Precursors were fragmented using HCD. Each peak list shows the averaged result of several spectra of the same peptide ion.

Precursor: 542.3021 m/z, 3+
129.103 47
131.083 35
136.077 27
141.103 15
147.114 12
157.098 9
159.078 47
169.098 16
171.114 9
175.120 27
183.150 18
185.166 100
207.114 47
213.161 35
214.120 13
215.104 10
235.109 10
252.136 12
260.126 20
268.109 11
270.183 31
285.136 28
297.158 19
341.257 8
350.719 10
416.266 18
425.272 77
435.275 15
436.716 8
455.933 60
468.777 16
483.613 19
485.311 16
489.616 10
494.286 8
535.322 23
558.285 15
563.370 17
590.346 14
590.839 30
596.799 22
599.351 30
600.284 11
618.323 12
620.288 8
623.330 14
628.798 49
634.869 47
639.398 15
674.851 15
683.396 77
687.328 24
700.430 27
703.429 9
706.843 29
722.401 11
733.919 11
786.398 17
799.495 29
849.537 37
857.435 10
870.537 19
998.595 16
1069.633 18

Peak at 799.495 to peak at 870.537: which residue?
Difference 71.042, in line with alanine (A) (residue mass 71.037).

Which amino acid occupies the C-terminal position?
R = arginine.

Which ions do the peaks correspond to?
175.120 y1 +R, 435.275 y3 +FI, 563.370 y4 +K, 700.430 y5 +H, 350.719 y5++, 799.495 y6 +V, 870.537 y7 +A, 998.595 y8 +Q, 1069.633 y9 +A, 535.322 y9++, 599.351 y10++ +Q, 634.869 y11++ +A, 683.396 y12++ +P, 455.933 y12+++, 733.919 y13++ +T, 489.616 y13+++, 159.078 b2 +SA, 260.126 b3 +T, 590.839 y10-NH3++, 131.083 a2, 297.158 int. PAQ

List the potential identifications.
SATPAQAQAVHKFIR - near certain, 99%